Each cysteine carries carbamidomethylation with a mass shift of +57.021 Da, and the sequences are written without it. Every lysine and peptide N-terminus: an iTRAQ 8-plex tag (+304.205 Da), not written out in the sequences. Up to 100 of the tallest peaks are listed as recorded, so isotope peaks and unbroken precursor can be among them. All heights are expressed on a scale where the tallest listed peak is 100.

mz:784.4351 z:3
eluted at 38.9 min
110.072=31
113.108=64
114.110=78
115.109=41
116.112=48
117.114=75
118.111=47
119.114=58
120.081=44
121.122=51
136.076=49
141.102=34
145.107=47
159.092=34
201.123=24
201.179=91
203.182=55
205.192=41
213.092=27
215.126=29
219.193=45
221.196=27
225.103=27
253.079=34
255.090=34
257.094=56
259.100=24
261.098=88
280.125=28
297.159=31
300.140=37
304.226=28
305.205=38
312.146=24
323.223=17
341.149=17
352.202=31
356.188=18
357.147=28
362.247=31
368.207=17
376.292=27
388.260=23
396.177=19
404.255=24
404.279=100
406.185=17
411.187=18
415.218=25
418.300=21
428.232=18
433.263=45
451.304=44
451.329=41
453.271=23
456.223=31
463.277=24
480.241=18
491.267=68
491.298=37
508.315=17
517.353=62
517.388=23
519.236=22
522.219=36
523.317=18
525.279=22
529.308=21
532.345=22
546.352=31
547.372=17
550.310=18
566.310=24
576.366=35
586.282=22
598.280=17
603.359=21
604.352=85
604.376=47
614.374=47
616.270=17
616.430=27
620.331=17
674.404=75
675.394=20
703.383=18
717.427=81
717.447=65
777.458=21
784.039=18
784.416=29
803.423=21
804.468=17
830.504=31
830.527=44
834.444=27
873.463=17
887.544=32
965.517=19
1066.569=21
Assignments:
- 614.374: y2 +YK
- 777.458: y3 +Y
- 965.517: y5 +MG
- 1066.569: y6 +T
- 491.267: b2 +GE
- 604.352: b3 +I
- 717.447: b4 +L
- 830.527: b5 +I
- 887.544: b6 +G
- 463.277: a2
- 576.366: a3
- 136.076: Y immonium
- 113.108: reporter ion
- 114.110: reporter ion
- 115.109: reporter ion
- 116.112: reporter ion
- 117.114: reporter ion
- 118.111: reporter ion
- 119.114: reporter ion
- 121.122: reporter ion
Peptide call: GEILIGGQNVTMGYYK
How sure: 99%
Mods: only the fixed ones | Molecular formula: C92[13C]14H171N25[15N]2O30S | Calculated monoisotopic mass: 2350.2816 Da | Error: +0.8 ppm | Bonds covered: 9 of 15 | Source protein: Fatty acid CoA ligase Acsl3 (Acsl3, Q63151) | Protein positions: 526-541 | Species: Rattus norvegicus | Residues whose order the peaks leave open: G1-E2, G7-V10, M12-G13, Y15-K16

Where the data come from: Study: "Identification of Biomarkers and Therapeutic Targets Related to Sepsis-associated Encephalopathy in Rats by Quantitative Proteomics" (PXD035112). Sample organism: Rattus norvegicus. Sample conditions: strain: Sprague-Dawley; material: whole brain tissue; time: 24 h after surgery; mixed groups: cecal ligation and puncture sepsis and sham surgery. Protease: trypsin. Instrument = TripleTOF 5600.